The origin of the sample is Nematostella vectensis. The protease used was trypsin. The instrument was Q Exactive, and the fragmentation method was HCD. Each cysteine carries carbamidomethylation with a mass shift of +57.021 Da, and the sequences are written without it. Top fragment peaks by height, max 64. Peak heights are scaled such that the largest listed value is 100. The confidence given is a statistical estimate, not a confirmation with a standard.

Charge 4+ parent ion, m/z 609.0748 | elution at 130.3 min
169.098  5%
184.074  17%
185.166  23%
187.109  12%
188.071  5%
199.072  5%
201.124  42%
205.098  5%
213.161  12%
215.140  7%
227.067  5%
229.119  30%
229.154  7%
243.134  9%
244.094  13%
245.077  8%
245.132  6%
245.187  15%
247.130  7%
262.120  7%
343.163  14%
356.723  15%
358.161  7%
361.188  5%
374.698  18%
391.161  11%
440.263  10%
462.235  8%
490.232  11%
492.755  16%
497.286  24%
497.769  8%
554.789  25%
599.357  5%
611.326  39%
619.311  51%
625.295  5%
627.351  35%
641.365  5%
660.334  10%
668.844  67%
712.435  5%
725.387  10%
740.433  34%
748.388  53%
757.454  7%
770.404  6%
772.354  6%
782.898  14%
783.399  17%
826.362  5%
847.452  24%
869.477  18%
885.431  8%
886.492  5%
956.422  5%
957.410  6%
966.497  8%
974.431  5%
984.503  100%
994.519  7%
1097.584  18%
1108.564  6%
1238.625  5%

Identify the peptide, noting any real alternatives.
VLREELEDIVENFVHNGPRPA
Confidence: very high

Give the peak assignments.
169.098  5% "y2-18"
184.074  17% "none"
185.166  23% "a2"
187.109  12% "y2"
188.071  5% "none"
199.072  5% "none"
201.124  42% "internal DI-28"
205.098  5% "none"
213.161  12% "b2"
215.140  7% "internal EL-28"
227.067  5% "internal ED-18"
229.119  30% "internal DI"
229.154  7% "none"
243.134  9% "internal EL"
244.094  13% "internal EN"
245.077  8% "internal ED"
245.132  6% "none"
245.187  15% "none"
247.130  7% "none"
262.120  7% "internal NF"
343.163  14% "internal VEN"
356.723  15% "none"
358.161  7% "internal LED"
361.188  5% "internal NFV"
374.698  18% "y7(2+)"
391.161  11% "internal ENF"
440.263  10% "y4"
462.235  8% "none"
490.232  11% "internal VENF"
492.755  16% "b8(2+)"
497.286  24% "y5"
497.769  8% "y9(2+)"
554.789  25% "y10(2+)"
599.357  5% "a5"
611.326  39% "y6"
619.311  51% "y11(2+)"
625.295  5% "none"
627.351  35% "b5"
641.365  5% "none"
660.334  10% "y12-17(2+)"
668.844  67% "y12(2+)"
712.435  5% "a6"
725.387  10% "y13(2+)"
740.433  34% "b6"
748.388  53% "y7"
757.454  7% "none"
770.404  6% "none"
772.354  6% "none"
782.898  14% "y14(2+)"
783.399  17% "y14(2+) isotope"
826.362  5% "none"
847.452  24% "y8"
869.477  18% "b7"
885.431  8% "none"
886.492  5% "none"
956.422  5% "none"
957.410  6% "none"
966.497  8% "b8-18"
974.431  5% "none"
984.503  100% "b8"
994.519  7% "y9"
1097.584  18% "b9"
1108.564  6% "y10"
1238.625  5% "none"

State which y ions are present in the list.
y2, y4, y5, y6, y7, y8, y9, y10, y11, y12, y13 and y14.

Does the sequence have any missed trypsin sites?
Missed cleavage count: 1; located after R3.